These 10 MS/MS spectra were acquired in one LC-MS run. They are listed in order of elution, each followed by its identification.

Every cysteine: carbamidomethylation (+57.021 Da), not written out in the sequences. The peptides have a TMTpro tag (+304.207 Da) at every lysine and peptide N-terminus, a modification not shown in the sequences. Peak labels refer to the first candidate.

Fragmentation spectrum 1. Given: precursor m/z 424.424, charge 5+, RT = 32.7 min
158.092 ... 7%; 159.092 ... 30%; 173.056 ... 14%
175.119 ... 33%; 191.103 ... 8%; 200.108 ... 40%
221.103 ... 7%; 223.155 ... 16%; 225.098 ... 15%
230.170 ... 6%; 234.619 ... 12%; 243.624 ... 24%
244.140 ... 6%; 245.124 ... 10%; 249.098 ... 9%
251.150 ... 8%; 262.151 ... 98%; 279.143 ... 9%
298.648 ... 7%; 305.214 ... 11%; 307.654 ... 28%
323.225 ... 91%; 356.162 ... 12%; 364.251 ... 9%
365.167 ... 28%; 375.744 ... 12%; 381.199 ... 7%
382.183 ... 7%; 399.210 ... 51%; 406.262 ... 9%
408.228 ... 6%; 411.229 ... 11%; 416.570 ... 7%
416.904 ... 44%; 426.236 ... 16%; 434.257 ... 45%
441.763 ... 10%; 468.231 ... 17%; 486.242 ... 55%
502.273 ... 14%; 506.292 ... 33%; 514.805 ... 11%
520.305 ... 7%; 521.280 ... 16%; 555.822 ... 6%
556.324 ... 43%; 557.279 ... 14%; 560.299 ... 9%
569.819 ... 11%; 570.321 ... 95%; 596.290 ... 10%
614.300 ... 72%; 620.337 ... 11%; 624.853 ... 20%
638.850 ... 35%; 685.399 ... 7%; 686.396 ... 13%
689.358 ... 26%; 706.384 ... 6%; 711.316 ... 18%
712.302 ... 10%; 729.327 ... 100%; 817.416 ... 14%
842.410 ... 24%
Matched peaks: y1-NH3 (158.092); y1 (175.119); cleaved tag (305.214); a1 (406.262); b1 (434.257); b2 (521.280); y7(2+) (570.321)
Possible sequences:
- ESLSEEEAQKM(ox)GR 90%
Backbone bonds with an ion: 4 of 12 | Protein match: Serrate RNA effector molecule homolog (SRRT, Q9BXP5) | Measured neutral mass: 2117.084 Da

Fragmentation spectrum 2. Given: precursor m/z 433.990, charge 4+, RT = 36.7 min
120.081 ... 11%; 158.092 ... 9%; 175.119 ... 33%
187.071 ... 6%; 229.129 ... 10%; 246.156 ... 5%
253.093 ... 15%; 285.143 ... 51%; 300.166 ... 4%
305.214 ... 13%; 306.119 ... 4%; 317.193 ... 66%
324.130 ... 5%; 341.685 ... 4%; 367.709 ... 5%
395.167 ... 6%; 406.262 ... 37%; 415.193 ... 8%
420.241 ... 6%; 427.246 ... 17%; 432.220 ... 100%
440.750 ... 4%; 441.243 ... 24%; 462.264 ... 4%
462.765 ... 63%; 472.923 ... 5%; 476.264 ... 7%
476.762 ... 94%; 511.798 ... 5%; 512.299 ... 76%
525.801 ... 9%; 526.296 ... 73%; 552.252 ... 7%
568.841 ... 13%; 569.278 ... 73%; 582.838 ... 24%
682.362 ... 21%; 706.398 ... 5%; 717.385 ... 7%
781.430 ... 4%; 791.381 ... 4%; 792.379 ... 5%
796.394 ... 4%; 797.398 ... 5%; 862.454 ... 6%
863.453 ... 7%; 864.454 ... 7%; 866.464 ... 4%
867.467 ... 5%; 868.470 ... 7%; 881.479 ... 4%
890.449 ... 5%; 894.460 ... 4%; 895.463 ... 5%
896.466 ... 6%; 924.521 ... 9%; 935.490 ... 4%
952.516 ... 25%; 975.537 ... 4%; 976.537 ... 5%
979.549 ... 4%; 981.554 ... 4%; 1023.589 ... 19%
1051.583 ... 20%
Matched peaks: Imm-F (120.081); y1-NH3 (158.092); y1 (175.119); internal DA (187.071); y2-NH3 (229.129); y2 (246.156); internal HD (253.093); y5(2+) (285.143); y3-NH3 (300.166); cleaved tag (305.214); y3 (317.193); internal HDA (324.130); y6(2+) (341.685); b4(2+) (367.709); internal HDAA (395.167); y4-NH3 (415.193); b1 (420.241); y4 (432.220); b5(2+) (441.243); b10(3+) (472.923); b6(2+) (476.762); b7(2+) (526.296); y5-NH3 (552.252); y5 (569.278); b8(2+) (582.838); y6 (682.362); b4-NH3 (717.385); y7 (781.430); b5-NH3 (864.454); b5 (881.479); a6 (924.521); b6-NH3 (935.490); b6 (952.516); a7 (1023.589); b7 (1051.583)
Possible sequences:
- DRTGFAVIHDAAR 99%
Backbone bonds with an ion: 10 of 12 | Protein match: Cyclin-dependent kinase 4 inhibitor C (CDKN2C, P42773) | Measured neutral mass: 1731.931 Da

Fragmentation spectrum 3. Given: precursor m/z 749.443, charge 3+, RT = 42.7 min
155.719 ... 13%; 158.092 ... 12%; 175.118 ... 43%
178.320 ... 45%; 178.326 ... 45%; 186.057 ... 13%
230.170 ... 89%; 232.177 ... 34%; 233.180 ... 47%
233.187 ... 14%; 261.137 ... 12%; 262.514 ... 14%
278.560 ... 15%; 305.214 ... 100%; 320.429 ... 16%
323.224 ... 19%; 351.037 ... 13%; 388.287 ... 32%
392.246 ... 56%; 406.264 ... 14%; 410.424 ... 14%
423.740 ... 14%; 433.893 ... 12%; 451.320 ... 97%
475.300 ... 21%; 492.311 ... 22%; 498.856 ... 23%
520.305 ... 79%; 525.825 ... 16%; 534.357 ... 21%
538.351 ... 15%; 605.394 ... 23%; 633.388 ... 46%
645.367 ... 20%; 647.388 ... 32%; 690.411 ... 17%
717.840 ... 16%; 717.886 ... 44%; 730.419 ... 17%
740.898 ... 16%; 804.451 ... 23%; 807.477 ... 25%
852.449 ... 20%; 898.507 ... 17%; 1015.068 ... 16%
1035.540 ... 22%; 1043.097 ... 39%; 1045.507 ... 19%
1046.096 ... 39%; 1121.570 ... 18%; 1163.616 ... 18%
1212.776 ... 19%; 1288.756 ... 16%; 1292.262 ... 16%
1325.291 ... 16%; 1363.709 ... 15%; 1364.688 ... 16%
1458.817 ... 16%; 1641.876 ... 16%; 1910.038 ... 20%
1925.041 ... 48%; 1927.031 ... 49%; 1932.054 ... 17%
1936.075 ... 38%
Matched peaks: cleaved tag (305.214); b1 (392.246); y1 (451.320); a2 (492.311); y3(2+) (498.856); b2 (520.305); a3 (605.394); b3 (633.388); b4 (690.411); b5 (804.451); y9(2+) (807.477); b11(2+) (898.507); b8 (1121.570); y5 (1212.776); b10 (1363.709)
Possible sequences:
- SQIGNTESELKK 99%
Backbone bonds with an ion: 10 of 11 | Protein match: Ganglioside-induced differentiation-associated protein 1 (GDAP1, Q8TB36) | Measured neutral mass: 2245.307 Da

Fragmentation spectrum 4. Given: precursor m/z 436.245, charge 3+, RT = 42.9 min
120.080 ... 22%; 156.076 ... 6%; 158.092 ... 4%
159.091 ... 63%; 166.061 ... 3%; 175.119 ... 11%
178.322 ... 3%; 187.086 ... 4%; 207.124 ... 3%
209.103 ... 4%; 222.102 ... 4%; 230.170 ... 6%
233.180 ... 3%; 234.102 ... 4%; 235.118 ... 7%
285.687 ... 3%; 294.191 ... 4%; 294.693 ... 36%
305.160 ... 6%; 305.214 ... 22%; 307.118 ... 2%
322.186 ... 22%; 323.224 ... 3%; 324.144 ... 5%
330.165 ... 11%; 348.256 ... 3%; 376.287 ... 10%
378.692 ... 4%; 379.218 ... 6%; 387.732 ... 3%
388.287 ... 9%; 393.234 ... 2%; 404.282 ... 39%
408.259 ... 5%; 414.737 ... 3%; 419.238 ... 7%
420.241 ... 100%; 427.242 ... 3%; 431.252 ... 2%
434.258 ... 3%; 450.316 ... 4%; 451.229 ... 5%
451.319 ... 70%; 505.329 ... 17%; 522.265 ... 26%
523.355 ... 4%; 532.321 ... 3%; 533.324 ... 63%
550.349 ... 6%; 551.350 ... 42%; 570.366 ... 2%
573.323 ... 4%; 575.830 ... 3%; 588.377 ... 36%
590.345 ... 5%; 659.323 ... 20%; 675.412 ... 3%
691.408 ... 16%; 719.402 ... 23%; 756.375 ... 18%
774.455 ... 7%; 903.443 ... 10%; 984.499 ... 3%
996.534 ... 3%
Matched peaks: Imm-F (120.080); y1-NH3 (158.092); y1 (175.119); y2-NH3 (305.160); cleaved tag (305.214); y2 (322.186); y5(2+) (330.165); a1 (376.287); y6(2+) (378.692); b4(2+) (393.234); b1 (404.282); y3 (451.229); y4 (522.265); a2 (523.355); b2 (551.350); y5 (659.323); y6 (756.375); y7 (903.443)
Possible sequences:
- VFPHAEFR 99%
Backbone bonds with an ion: 7 of 7 | Protein match: ATPase family AAA domain-containing protein 2 (ATAD2, Q6PL18) | Measured neutral mass: 1305.713 Da

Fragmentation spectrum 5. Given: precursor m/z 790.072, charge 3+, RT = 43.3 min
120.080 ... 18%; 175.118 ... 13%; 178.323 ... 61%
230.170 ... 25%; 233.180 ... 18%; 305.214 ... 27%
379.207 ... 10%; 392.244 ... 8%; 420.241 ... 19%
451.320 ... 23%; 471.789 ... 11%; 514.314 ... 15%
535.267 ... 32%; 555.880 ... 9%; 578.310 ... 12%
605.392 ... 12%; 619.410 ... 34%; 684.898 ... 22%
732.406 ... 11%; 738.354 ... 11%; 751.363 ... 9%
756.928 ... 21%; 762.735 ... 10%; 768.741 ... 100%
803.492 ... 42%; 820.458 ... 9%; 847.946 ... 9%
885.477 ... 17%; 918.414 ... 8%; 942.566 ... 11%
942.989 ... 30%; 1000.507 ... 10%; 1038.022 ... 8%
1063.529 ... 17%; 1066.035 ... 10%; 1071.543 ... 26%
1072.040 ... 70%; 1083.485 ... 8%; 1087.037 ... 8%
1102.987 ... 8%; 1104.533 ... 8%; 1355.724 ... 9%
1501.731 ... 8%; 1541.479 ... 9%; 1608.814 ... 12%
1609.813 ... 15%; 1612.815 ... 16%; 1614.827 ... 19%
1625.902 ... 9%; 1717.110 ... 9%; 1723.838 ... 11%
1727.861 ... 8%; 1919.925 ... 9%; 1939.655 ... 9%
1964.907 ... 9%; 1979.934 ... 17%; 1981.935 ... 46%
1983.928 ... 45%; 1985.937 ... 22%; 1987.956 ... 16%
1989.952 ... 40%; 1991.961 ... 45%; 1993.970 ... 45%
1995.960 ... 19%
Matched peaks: Imm-F (120.080); cleaved tag (305.214); a1 (392.244); b1 (420.241); y1 (451.320); y6-NH3(2+) (471.789); b2 (535.267); y3 (619.410); y9(2+) (684.898); precursor-CH4SO(3+) (768.741); y5 (803.492); y6-NH3 (942.566); b8-CH4SO (1083.485); b11-CH4SO (1501.731); y12-CH4SO (1625.902)
Possible sequences:
- DDGSSM(ox)SFYVRPSPAK 90%
Backbone bonds with an ion: 6 of 15 | Protein match: Telomeric repeat-binding factor 2-interacting protein 1 (TERF2IP, Q9NYB0) | Measured neutral mass: 2367.194 Da

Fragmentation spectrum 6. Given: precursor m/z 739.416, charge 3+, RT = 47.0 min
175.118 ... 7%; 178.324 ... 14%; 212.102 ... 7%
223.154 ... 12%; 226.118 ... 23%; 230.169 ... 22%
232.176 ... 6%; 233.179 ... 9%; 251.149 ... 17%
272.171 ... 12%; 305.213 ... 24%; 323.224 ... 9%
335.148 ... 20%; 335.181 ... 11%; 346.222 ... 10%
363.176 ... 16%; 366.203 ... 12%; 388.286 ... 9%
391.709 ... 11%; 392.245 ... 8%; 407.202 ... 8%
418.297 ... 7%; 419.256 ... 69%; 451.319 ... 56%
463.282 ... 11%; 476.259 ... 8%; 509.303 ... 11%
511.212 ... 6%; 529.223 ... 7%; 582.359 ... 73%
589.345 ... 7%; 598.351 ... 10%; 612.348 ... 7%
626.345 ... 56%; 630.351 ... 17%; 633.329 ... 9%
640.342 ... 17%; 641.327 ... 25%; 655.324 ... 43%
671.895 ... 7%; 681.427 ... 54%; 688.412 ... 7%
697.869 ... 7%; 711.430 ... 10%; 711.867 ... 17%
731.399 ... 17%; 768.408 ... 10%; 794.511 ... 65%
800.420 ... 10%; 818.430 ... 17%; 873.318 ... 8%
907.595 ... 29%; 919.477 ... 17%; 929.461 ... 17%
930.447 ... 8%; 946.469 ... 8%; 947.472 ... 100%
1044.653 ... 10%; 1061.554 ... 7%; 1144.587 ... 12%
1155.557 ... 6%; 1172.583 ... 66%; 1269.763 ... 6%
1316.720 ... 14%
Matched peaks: internal PN (212.102); internal HL-CO (223.154); internal PQ (226.118); internal HL (251.149); cleaved tag (305.213); internal PQH (363.176); b1 (419.256); y1 (451.319); internal PQHL (476.259); internal PNTSE (529.223); y2 (582.359); internal PQHLL (589.345); b3 (630.351); b9(2+) (655.324); y3 (681.427); internal PQHLLV (688.412); b10(2+) (711.867); b4 (731.399); b11(2+) (768.408); y4 (794.511); b5-H2O (800.420); b5 (818.430); y5 (907.595); a6 (919.477); b6-H2O (929.461); b6-NH3 (930.447); b6 (947.472); y6 (1044.653); a8 (1144.587); b8-NH3 (1155.557); b8 (1172.583); y8 (1269.763)
Possible sequences:
- NPNTSEPQHLLVMK 99%
Backbone bonds with an ion: 11 of 13 | Protein match: Sodium/potassium-transporting ATPase subunit alpha-1 (ATP1A1, P05023) | Measured neutral mass: 2215.226 Da

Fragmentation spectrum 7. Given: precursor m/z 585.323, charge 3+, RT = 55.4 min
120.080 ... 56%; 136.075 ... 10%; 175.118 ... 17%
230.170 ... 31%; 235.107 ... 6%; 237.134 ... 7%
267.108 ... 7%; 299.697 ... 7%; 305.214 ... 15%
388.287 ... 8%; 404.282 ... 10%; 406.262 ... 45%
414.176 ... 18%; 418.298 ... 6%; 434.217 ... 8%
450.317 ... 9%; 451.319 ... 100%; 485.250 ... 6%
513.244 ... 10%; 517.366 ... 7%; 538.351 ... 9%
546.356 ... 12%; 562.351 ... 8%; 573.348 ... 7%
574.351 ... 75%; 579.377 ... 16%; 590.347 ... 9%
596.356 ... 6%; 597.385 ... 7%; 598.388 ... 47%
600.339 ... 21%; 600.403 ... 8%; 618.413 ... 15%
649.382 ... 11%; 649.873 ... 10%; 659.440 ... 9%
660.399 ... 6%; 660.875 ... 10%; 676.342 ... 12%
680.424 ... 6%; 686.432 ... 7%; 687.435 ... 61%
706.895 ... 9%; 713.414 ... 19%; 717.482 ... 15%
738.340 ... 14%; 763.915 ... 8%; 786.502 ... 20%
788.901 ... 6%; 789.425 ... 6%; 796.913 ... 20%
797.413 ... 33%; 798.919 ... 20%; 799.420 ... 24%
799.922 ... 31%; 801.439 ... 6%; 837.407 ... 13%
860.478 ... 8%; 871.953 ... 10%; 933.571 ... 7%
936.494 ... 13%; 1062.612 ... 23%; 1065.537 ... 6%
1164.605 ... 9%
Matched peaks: Imm-F (120.080); y1 (175.118); cleaved tag (305.214); a1 (406.262); y3 (434.217); b7(2+) (596.356); b8(2+) (660.875); y5 (676.342); y6 (789.425); b4-NH3 (801.439); y7 (936.494); y8 (1065.537); y9 (1164.605)
Possible sequences:
- ERVEFILEQMR 99%
Backbone bonds with an ion: 8 of 10 | Protein match: 26S proteasome non-ATPase regulatory subunit 12 (PSMD12, O00232) | Measured neutral mass: 1752.947 Da
Probably co-isolated: TPALVFEHVNNTDFK (4+, m/z 585.83): y1 (451.319); b3 (574.351); y2 (598.388); b4 (687.435); y3 (713.414); b5 (786.502); b6 (933.571); b7 (1062.612)

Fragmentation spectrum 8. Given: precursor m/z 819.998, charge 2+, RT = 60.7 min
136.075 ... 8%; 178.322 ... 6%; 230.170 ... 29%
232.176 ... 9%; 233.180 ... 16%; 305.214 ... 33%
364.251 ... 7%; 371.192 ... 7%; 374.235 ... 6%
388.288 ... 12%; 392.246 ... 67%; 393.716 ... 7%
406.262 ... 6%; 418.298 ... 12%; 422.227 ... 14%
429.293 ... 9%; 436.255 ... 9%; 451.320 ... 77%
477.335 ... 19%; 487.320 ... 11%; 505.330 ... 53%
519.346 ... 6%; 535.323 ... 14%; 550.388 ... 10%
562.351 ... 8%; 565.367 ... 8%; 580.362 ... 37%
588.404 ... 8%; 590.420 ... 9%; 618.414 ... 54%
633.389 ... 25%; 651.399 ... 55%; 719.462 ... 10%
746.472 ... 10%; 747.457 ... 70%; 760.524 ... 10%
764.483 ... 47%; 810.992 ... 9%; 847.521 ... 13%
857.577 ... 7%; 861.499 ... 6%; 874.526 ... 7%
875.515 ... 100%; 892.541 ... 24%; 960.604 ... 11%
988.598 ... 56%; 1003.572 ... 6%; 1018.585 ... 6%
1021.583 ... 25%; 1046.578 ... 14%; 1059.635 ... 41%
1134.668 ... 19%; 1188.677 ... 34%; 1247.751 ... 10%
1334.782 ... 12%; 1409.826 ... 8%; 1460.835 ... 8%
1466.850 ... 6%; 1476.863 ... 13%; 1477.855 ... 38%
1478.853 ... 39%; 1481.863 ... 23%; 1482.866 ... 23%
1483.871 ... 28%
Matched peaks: cleaved tag (305.214); a1 (364.251); internal LEQ (371.192); y4-NH3(2+) (374.235); b1 (392.246); y1 (451.320); a2 (477.335); b2-H2O (487.320); b2 (505.330); y2-H2O (562.351); y2 (580.362); a3 (590.420); b3 (618.414); y3-H2O (633.389); y3 (651.399); a4 (719.462); y4-H2O (746.472); b4 (747.457); y4 (764.483); precursor-H2O(2+) (810.992); a5 (847.521); y5-H2O (874.526); b5 (875.515); y5 (892.541); a6 (960.604); b6 (988.598); y6-H2O (1003.572); y6 (1021.583); b7 (1059.635); y7 (1134.668); b8 (1188.677); y8 (1247.751)
Possible sequences:
- SILEQLAEK 99%
Backbone bonds with an ion: 8 of 8 | Protein match: Multifunctional protein CAD (CAD, P27708) | Measured neutral mass: 1637.981 Da

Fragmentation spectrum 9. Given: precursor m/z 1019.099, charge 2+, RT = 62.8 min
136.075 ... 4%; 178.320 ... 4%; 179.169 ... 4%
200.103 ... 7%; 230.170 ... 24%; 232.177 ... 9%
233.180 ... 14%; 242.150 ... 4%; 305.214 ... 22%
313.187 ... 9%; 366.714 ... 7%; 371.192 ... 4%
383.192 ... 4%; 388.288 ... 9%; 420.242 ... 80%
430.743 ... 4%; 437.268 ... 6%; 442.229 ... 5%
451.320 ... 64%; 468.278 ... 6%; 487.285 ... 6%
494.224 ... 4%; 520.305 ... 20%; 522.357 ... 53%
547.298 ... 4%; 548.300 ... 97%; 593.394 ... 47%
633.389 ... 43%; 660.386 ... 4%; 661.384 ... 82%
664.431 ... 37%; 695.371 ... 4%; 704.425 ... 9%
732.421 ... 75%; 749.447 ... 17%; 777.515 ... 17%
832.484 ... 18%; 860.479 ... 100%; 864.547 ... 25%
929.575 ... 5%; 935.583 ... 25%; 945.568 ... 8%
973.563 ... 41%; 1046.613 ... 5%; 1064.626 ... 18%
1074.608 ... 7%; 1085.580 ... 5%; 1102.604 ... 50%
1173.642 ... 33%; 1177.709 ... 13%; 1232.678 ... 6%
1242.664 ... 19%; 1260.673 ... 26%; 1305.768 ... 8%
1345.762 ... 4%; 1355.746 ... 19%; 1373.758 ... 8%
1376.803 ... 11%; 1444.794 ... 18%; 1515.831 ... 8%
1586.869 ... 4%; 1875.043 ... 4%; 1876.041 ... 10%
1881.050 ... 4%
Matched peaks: internal AQ (200.103); internal QI (242.150); cleaved tag (305.214); internal QIA (313.187); internal QLE (371.192); b1 (420.242); internal AQLE (442.229); y1 (451.320); a2 (520.305); y2 (522.357); b2 (548.300); y3 (593.394); a3 (633.389); b3 (661.384); y4 (664.431); a4 (704.425); b4 (732.421); y5 (777.515); a5 (832.484); b5 (860.479); y6 (864.547); y7 (935.583); a6 (945.568); b6 (973.563); y8-H2O (1046.613); y8 (1064.626); a7 (1074.608); b7-NH3 (1085.580); b7 (1102.604); b8 (1173.642); y9 (1177.709); a9 (1232.678); b9-H2O (1242.664); b9 (1260.673); y10 (1305.768); a10 (1345.762); b10-H2O (1355.746); b10 (1373.758); y11 (1376.803); b11 (1444.794); b12 (1515.831); b13 (1586.869)
Possible sequences:
- DQIAQLEASLAAAK 90%
Backbone bonds with an ion: 13 of 13 | Protein match: Lamin-B1 (LMNB1, P20700) | Measured neutral mass: 2036.183 Da

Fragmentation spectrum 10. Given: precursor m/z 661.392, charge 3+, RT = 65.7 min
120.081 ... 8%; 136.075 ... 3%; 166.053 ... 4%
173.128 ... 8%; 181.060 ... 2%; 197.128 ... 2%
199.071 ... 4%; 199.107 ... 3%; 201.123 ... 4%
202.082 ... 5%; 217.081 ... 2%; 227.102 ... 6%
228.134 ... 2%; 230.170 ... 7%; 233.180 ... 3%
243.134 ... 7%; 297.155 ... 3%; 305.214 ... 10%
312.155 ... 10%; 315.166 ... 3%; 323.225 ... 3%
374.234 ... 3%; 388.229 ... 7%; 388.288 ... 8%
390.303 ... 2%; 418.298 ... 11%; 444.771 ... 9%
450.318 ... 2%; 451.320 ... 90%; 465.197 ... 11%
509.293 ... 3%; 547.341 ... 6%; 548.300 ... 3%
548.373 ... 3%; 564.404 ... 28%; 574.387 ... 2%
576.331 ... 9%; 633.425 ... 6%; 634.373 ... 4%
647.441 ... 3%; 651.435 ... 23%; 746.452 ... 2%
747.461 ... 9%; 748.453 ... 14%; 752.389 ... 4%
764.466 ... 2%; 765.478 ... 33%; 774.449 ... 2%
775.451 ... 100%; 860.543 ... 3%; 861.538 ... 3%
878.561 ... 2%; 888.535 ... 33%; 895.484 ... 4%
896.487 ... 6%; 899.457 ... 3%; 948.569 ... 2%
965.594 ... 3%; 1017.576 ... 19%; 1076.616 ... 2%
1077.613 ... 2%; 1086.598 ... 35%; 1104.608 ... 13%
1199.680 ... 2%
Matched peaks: internal SI-CO (173.128); internal ES-H2O (199.071); internal SI (201.123); internal NS (202.082); internal ES (217.081); internal IN (228.134); internal LE (243.134); internal SIN-H2O (297.155); cleaved tag (305.214); internal SIN (315.166); y4-H2O(2+) (374.234); a1 (390.303); b1 (418.298); y1 (451.320); b2 (547.341); y2 (564.404); y3-H2O (633.425); a3 (634.373); y3 (651.435); y4-H2O (747.461); y4-NH3 (748.453); y4 (765.478); b4 (775.451); a5 (860.543); y5-NH3 (861.538); y5 (878.561); b5 (888.535); y6-NH3 (948.569); y6 (965.594); b6 (1017.576); y7-H2O (1076.616); y7-NH3 (1077.613); b7-H2O (1086.598); b7 (1104.608); b8-H2O (1199.680)
Possible sequences:
- LEDILESINSIK 99%
Backbone bonds with an ion: 10 of 11 | Protein match: Transmembrane emp24 domain-containing protein 5 (TMED5, Q9Y3A6) | Measured neutral mass: 1981.154 Da

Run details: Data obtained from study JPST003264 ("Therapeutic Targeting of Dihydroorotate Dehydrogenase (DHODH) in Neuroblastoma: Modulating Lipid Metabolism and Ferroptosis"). The sample material stems from Homo sapiens. Recorded for this sample: strain: SK-N-BE(2)C; material: cells; medium: DMEM with 10% fetal bovine serum; mixed conditions: Regorafenib vs DMSO vehicle, DHODH shRNA knockdown vs LacZ control; fraction: fraction 7. Digestion enzyme: trypsin. Run on Orbitrap Fusion Lumos, fragmented with HCD.